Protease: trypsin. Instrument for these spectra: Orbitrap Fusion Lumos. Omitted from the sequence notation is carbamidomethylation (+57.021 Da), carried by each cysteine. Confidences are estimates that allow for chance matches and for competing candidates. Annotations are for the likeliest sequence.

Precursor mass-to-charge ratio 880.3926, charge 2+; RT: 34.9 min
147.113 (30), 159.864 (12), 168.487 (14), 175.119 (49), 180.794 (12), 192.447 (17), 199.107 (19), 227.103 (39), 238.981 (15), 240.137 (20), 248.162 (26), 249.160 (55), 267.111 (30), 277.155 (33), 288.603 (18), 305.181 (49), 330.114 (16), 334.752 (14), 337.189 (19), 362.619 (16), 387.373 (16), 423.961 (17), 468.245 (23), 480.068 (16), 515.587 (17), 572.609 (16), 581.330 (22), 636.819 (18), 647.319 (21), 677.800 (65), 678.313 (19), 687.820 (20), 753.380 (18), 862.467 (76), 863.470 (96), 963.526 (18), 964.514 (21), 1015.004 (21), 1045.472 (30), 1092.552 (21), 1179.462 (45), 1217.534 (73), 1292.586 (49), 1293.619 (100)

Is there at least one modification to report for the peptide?
Yes, the peptide carries deamidation on N10.

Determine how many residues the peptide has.
It contains 15 residues.

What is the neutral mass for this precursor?
The calculation (m/z − 1.00728) × 2 returns 1758.771 Da.

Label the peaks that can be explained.
y1 +K at 147.113, y2 +T at 248.162, y3 +G at 305.181, y4 +Y at 468.245, y5 +L at 581.330, y7 +GN[+0.9840] at 753.380, y11 at 1217.534, y12^2 +H at 677.800, b2 +YL at 277.155, b10 at 1179.462, a2 at 249.160

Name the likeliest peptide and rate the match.
YLEHGDYEGN[+0.9840]LYGTK [very high]

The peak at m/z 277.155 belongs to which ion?
Ion b2 is the peak at m/z 277.155: the first 2 residues (YL), charge 1+.